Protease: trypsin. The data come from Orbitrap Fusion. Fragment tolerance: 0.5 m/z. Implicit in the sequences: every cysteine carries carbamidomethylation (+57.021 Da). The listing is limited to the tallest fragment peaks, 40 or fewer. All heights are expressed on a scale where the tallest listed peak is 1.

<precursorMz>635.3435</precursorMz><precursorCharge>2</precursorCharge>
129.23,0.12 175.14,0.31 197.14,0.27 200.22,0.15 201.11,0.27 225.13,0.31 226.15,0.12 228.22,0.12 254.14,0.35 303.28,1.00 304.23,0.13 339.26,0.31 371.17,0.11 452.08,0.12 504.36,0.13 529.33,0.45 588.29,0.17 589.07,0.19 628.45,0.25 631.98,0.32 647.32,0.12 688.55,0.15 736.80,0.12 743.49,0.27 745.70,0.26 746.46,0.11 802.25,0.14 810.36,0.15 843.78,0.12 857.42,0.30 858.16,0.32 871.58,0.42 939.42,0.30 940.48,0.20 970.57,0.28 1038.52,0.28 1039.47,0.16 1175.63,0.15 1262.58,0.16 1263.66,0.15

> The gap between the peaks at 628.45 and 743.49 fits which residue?
Spacing 115.04 -> aspartate (D), residue mass 115.03.

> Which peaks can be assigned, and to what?
y1 +R (175.14), y5 (529.33), y6 +V (628.45), y7 +D (743.49), y8 +Q (871.58), y9 +V (970.57), b2 +EA (201.11), a4 (371.17)

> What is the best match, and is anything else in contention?
EAVVQDVPGVTR
Estimated confidence: 99%
Alternative assignments: nothing close

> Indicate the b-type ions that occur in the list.
b2.

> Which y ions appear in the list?
y1, y5, y6, y7, y8 and y9.